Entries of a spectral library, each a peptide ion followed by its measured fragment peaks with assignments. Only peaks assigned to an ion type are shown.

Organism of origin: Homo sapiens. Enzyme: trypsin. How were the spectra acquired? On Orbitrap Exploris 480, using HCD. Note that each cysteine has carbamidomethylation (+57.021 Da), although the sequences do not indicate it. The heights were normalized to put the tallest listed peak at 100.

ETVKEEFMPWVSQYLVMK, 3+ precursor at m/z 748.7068
120.081	62 <imm F>
129.102	44 <y1-H2O>
130.086	18 <y1-NH3>
136.076	18 <imm Y>
147.113	43 <y1>
159.092	17 <imm W>
278.154	27 <y2>
377.222	25 <y3>
379.162	20 <int. SQY>
383.208	15 <int. PWV>
490.306	14 <y4>
492.245	16 <int. SQYL>
534.255	11 <int. KEEF>
569.292	10 <b5-H2O>
625.834	26 <y10^2>
653.369	20 <y5>
698.336	9 <b6-H2O>
716.346	19 <b6>
781.427	13 <y6>
845.405	17 <b7-H2O>
863.414	48 <b7>
868.460	100 <y7>
967.528	75 <y8>
976.443	21 <b8-H2O>
994.455	64 <b8>
1153.606	31 <y9>
1250.662	37 <y10>
1277.588	9 <b10>
P(correct): 99%

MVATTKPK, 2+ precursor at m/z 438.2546
129.103	47 <y1-H2O>
130.087	2 <y1-NH3>
145.098	2 <int. AT-CO>
147.113	3 <y1>
155.082	3 <int. AT-H2O>
173.093	5 <int. AT>
203.122	100 <a2>
212.140	6 <int. TK-H2O>
226.156	4 <y2-H2O>
230.151	18 <int. TK>
231.117	26 <b2>
244.167	14 <y2>
302.155	3 <b3>
323.201	1 <y6^2>
331.197	2 <int. TTK>
363.731	3 <y7-H2O^2>
372.261	5 <y3>
402.236	3 <int. ATTK>
429.739	2 <precursor-NH3^2>
473.310	6 <y4>
574.357	14 <y5>
627.385	9 <y6-H2O>
645.395	76 <y6>
744.462	15 <y7>
P(correct): 99%

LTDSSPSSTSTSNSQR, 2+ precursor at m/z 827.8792
157.097	1 <int. SP-CO>
175.119	3 <y1>
185.092	2 <int. SP>
187.145	7 <a2>
197.129	3 <b2-H2O>
203.067	2 <int. DS>
215.139	9 <b2>
217.082	3 <int. TD>
286.104	3 <int. TDS-H2O>
304.114	2 <int. TDS>
312.156	7 <b3-H2O>
330.167	6 <b3>
390.210	3 <y3>
399.188	3 <b4-H2O>
417.198	2 <b4>
476.234	2 <a5>
486.219	5 <b5-H2O>
504.228	2 <b5>
567.263	3 <y11-H2O^2>
576.269	18 <y11^2>
591.285	5 <y5>
610.781	2 <y12-H2O^2>
619.786	6 <y12^2>
692.333	8 <y6>
779.366	14 <y7>
818.872	2 <precursor-H2O^2>
880.413	13 <y8>
967.445	16 <y9>
1054.478	14 <y10>
1151.530	100 <y11>
1238.559	16 <y12>
1325.594	8 <y13>
1422.600	2 <y14-H2O>
1423.604	2 <y14-NH3>
1440.623	11 <y14>
1541.668	1 <y15>
P(correct): 99%